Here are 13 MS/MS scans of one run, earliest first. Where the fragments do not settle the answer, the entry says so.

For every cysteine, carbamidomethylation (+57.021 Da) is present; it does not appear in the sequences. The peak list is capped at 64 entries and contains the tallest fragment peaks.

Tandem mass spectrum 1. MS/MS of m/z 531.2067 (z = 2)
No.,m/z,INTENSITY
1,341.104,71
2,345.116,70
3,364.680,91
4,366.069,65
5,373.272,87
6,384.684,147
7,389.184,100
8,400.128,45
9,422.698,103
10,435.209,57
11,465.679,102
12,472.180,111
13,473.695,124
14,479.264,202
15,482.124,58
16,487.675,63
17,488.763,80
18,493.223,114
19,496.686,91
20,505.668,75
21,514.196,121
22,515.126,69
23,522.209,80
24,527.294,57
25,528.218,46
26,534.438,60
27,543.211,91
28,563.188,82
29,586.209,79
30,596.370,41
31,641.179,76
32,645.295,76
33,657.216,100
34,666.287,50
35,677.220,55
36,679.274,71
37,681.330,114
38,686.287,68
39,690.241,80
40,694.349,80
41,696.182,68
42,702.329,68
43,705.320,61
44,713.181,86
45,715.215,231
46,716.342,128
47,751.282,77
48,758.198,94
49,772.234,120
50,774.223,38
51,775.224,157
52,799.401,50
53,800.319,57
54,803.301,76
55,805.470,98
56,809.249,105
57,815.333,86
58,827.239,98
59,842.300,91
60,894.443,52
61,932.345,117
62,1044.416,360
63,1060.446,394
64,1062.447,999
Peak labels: nothing assigned
Proposed peptide: unassigned

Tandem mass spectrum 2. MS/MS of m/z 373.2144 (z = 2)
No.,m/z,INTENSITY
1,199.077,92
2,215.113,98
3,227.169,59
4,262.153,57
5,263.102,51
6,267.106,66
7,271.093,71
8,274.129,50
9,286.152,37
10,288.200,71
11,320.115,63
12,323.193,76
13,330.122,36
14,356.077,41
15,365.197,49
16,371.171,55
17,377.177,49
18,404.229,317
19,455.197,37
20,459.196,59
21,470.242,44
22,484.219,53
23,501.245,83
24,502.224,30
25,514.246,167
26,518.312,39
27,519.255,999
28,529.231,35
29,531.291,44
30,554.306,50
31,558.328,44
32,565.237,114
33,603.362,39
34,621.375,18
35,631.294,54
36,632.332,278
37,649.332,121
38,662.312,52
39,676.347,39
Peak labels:
215.11	y2-NH3
286.15	y3-NH3
404.23	y4
501.25	y5-H2O
502.22	y5-NH3
519.26	y5
632.33	y6
Proposed peptide: IIDTAGR (tentative); alternatively LIDTAGR (speculative)

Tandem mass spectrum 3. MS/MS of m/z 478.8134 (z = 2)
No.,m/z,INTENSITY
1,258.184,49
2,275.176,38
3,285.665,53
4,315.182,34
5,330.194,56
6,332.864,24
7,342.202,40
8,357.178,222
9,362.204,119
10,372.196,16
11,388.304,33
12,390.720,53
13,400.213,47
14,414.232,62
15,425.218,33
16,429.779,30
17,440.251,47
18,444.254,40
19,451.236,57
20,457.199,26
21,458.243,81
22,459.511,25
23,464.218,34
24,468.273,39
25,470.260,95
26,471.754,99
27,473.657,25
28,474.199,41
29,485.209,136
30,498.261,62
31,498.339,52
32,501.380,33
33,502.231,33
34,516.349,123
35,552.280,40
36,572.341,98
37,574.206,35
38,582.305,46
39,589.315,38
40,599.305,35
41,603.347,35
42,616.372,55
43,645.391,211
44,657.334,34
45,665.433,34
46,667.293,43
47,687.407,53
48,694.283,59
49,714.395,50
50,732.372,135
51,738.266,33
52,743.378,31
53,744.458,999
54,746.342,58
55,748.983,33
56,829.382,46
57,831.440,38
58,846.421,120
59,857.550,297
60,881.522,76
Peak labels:
258.18	y2-NH3
342.20	int(IVE)
357.18	int(VEQ)
470.26	int(IVEQ)
498.34	y4-H2O
516.35	y4
645.39	y5
744.46	y6
857.55	y7
Proposed peptide: VIVEQIKK (fair)

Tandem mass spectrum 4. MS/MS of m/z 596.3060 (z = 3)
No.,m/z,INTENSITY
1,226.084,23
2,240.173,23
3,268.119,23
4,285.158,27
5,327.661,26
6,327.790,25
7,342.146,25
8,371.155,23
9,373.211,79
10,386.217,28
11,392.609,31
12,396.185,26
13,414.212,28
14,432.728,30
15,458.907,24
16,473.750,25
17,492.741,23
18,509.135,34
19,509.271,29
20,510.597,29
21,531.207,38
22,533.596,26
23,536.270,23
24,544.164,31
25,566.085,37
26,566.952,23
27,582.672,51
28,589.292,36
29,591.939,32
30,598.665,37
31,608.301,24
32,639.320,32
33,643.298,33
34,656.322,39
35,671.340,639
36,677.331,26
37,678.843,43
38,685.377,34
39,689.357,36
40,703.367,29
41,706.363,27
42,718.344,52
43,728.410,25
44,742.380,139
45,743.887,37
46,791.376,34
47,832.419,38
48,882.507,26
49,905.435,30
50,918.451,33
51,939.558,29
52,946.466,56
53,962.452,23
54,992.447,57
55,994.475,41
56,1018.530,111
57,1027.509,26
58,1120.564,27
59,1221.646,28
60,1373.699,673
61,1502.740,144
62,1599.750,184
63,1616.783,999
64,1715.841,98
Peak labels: nothing assigned
Proposed peptide: no confident match

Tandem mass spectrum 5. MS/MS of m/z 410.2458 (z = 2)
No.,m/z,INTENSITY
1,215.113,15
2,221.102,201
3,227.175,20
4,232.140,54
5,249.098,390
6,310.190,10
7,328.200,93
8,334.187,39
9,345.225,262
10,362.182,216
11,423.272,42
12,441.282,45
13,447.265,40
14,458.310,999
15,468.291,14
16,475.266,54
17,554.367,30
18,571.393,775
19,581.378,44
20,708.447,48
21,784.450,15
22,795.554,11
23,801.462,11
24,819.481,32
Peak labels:
215.11	y2-NH3
232.14	y2
362.18	y3-NH3
423.27	b4-H2O
441.28	b4
819.48	precursor
Proposed peptide: AKLQFGR (tentative)

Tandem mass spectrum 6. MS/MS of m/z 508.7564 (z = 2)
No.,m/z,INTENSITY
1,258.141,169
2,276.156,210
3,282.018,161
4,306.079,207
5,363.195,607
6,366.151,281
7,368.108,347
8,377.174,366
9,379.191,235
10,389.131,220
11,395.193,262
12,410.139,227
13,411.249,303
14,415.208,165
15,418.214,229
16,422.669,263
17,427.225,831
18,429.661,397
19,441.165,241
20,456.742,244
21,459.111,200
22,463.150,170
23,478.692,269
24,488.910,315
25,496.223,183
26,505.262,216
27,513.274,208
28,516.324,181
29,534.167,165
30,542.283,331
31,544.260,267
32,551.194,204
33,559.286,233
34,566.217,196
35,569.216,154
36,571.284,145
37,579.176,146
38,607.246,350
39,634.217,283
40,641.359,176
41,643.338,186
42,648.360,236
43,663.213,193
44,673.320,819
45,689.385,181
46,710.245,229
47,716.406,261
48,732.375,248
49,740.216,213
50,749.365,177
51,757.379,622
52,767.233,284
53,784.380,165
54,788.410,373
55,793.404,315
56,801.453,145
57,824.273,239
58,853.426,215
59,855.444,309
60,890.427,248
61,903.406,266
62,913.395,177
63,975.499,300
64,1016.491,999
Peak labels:
411.25	y3
418.21	y7-H2O++
427.23	y7++
542.28	y4
641.36	y5
853.43	y7
Proposed peptide: YPDVMVHR (tentative)

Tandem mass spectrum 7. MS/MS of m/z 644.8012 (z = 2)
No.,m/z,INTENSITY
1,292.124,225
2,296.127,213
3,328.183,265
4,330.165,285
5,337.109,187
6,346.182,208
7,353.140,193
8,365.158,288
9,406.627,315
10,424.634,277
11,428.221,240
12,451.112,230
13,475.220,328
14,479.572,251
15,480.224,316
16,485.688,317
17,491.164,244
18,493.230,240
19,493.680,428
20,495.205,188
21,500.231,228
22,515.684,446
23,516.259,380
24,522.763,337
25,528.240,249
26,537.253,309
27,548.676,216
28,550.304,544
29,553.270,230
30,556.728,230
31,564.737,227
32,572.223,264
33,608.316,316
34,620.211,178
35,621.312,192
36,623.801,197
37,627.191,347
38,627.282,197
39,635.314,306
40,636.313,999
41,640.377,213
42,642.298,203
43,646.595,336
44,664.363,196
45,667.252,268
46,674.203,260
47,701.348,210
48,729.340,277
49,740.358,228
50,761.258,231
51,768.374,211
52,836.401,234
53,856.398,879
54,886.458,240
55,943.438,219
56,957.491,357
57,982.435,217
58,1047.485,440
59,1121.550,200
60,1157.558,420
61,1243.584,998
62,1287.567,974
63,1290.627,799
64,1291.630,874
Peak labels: nothing assigned
Proposed peptide: unidentified

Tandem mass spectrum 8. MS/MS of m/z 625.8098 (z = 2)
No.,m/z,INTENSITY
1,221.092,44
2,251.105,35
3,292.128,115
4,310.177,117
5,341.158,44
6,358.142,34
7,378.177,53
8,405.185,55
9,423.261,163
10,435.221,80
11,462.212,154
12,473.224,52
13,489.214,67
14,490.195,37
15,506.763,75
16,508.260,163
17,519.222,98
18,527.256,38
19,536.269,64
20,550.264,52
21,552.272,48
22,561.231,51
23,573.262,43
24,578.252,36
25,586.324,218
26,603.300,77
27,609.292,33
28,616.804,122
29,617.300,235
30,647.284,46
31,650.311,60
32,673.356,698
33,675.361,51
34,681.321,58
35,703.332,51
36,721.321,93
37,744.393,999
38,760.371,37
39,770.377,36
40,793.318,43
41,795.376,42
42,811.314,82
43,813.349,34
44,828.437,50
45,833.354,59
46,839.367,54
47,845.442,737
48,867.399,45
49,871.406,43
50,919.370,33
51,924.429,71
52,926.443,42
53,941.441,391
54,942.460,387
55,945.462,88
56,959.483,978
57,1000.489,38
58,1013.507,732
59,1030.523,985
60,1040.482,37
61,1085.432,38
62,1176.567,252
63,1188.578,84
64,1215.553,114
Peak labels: nothing assigned
Proposed peptide: no confident match

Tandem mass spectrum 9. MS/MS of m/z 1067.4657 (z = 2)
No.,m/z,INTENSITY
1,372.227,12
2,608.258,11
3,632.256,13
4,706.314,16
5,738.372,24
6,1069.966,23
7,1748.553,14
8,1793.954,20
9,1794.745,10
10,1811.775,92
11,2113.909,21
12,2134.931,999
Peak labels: nothing assigned
Proposed peptide: unknown

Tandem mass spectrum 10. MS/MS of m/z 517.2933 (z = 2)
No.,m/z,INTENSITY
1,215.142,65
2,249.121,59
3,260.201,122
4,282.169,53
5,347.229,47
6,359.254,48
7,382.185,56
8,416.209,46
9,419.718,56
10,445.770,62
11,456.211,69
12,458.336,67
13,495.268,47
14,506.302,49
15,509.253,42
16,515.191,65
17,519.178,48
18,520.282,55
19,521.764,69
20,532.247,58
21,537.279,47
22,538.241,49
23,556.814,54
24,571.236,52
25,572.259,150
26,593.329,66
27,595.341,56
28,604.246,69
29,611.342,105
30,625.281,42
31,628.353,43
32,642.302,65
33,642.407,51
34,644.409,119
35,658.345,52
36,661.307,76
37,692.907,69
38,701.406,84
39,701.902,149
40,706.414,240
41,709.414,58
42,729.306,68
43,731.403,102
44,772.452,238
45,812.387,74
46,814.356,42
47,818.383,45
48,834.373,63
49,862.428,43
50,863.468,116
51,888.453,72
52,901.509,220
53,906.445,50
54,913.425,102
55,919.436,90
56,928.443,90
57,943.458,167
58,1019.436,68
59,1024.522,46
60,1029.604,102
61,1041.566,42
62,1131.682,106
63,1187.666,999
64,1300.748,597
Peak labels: nothing assigned
Proposed peptide: unassigned

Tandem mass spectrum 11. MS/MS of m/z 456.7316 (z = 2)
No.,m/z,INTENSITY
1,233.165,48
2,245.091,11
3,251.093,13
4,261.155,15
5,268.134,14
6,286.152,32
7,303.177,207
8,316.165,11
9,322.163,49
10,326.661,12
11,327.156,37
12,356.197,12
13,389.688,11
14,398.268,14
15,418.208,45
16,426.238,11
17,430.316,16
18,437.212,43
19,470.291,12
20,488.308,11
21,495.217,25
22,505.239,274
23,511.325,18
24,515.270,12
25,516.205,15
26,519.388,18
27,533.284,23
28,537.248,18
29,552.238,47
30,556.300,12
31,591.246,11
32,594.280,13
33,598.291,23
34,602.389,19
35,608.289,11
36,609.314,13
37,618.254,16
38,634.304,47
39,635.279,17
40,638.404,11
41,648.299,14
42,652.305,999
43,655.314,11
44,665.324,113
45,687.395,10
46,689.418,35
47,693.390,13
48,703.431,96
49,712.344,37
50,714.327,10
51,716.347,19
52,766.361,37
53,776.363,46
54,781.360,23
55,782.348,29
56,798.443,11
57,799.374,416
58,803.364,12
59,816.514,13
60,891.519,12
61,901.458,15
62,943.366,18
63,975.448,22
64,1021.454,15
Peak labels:
233.17	a2
261.16	b2
286.15	y2-NH3
303.18	y2
326.66	y5++
418.21	y3
505.24	y4
634.30	y5-H2O
635.28	y5-NH3
652.31	y5
781.36	y6-H2O
782.35	y6-NH3
799.37	y6
Proposed peptide: LFFSDQR (good)
Modified residues: none
Share of listed intensity explained: 66%
Bonds covered: 5 of 6
Protein match: DNA-directed RNA polymerase subunit beta (rpoB, A5FIJ3)
Protein's organism: Flavobacterium johnsoniae

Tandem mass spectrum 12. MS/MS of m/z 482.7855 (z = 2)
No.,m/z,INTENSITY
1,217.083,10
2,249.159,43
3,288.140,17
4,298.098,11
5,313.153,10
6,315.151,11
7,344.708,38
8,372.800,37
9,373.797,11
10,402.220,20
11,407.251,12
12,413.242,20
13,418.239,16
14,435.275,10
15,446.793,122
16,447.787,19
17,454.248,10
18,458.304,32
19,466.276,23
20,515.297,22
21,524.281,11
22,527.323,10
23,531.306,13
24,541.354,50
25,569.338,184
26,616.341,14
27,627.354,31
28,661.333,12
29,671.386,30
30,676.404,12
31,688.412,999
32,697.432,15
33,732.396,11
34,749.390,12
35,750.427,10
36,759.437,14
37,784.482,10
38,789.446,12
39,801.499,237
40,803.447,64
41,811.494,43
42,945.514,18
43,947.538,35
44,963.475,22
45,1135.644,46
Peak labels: nothing assigned
Proposed peptide: unassigned

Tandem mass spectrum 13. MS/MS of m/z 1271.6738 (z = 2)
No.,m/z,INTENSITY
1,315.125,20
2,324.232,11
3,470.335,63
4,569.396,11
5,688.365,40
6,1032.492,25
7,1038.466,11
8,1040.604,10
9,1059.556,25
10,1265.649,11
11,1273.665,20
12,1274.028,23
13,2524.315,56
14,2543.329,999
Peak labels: nothing assigned
Proposed peptide: no confident match

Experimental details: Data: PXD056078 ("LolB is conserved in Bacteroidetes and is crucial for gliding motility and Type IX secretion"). Sample origin: Flavobacterium johnsoniae. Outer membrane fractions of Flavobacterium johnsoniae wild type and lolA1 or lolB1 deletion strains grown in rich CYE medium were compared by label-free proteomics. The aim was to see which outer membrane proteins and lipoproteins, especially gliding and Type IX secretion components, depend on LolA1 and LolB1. The peptides come from proteins digested with trypsin. MS instrument: timsTOF Pro.